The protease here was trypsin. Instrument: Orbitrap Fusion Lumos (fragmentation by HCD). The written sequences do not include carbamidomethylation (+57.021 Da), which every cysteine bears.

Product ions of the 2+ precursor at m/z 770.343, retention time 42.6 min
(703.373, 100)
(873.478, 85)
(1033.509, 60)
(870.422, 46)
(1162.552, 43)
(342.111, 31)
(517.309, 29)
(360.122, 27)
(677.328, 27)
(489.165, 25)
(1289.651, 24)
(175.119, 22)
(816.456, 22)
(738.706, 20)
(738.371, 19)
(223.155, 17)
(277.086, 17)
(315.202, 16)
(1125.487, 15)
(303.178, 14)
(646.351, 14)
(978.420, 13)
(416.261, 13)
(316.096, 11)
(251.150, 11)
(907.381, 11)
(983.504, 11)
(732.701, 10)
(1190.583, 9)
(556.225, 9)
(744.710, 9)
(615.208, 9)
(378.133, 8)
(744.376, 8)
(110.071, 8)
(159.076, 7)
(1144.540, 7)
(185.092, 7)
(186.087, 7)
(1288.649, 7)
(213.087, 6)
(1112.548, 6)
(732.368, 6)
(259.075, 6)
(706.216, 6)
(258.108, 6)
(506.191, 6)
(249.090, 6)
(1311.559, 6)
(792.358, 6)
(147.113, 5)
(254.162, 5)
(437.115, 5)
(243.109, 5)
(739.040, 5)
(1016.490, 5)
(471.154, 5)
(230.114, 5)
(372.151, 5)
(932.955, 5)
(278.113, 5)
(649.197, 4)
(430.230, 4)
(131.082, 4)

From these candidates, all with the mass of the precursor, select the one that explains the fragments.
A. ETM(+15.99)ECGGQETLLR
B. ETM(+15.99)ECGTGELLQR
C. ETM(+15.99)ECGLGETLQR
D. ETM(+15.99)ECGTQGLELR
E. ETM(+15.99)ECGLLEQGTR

C fits best. Compare the matched b and y ions: 6 for A, 8 for B, 11 for C, 6 for D and 7 for E.

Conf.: secure, 99%
Marked peaks: y1 (175.119) | y2 (303.178) | y3 (416.261) | y4 (517.309) | y5 (646.351) | y6 (703.373) | y7 (816.456) | y8 (873.478) | y9 (1033.509) | y10 (1162.552) | b3 (378.133) | y9-NH3 (1016.490) | y10-H2O (1144.540) | b2-H2O (213.087) | b3-H2O (360.122) | b4-H2O (489.165) | b5-H2O (649.197) | b6-H2O (706.216) | internal-TM(+15.99) (249.090) | internal-M(+15.99)E-H2O (259.075) | internal-M(+15.99)E (277.086) | internal-M(+15.99)EC (437.115)